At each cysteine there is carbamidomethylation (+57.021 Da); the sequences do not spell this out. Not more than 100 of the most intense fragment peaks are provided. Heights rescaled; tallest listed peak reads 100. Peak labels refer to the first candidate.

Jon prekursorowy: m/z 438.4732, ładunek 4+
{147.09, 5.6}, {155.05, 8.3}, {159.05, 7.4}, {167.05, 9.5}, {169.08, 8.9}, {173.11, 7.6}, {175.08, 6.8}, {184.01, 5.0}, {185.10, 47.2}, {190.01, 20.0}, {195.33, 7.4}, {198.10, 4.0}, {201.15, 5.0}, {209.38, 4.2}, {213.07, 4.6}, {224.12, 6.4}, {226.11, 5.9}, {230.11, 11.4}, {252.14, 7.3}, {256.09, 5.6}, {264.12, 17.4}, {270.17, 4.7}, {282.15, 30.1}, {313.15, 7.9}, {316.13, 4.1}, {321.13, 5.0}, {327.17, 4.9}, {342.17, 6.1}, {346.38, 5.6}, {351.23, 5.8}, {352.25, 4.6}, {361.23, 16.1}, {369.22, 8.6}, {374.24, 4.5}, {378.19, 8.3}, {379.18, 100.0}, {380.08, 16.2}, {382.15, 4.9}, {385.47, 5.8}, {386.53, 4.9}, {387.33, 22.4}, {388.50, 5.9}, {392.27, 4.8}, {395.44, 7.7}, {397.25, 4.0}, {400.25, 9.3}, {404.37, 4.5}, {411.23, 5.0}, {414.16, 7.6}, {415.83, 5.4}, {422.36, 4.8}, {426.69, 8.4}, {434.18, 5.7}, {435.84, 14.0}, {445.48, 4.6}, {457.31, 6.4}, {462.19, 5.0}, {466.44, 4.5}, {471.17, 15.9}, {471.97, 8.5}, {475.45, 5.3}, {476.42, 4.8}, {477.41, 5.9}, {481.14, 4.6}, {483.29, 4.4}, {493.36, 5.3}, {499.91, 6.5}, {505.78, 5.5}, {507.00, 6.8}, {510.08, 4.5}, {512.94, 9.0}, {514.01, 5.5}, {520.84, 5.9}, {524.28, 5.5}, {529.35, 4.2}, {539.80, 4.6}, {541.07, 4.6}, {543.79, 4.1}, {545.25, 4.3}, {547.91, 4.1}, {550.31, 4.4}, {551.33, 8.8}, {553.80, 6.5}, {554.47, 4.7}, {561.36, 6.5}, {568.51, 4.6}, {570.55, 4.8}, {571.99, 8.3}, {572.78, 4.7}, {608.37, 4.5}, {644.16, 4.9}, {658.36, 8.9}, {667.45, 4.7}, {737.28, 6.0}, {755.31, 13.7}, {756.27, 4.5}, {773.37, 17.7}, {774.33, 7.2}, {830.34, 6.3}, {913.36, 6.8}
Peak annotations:
* 185.10 = y1 +R(+10)
* 282.15 = y2 +P
* 379.18 = y3 +P
* 190.01 = y3++
* 551.33 = y5 +GD
* 264.12 = b2 +R(+10)P
* 400.25 = b3 +K(+8)
* 529.35 = b4 +E
* 658.36 = b5 +E
* 773.37 = b6 +D
* 387.33 = b6++
* 435.84 = b7++ +P
* 471.17 = b8++ +A
* 167.05 = y1-H2O
* 361.23 = y3-H2O
* 755.31 = b6-H2O
* 512.94 = b9-H2O++
* 380.08 = y3 isotope
* 756.27 = b6-H2O isotope
* 774.33 = b6 isotope
Leading candidate: R(+10)PK(+8)EEDPATGTGDPPR(+10) - 0.99
Modifications: a heavy SILAC label on R1, a heavy SILAC label on K3 and a heavy SILAC label on R16; Calculated monoisotopic mass: 1749.8640 Da; Precursor error: -0.2 ppm; Share of listed intensity explained: 46%; Species: Homo sapiens; Observed mass: 1749.864 Da

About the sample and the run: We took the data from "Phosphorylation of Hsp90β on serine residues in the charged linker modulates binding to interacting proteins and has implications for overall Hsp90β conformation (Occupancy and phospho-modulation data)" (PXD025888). Taxon: Homo sapiens. For these measurements the instrument was Orbitrap Fusion. Fragment masses are of low resolution, good to about 0.5 m/z.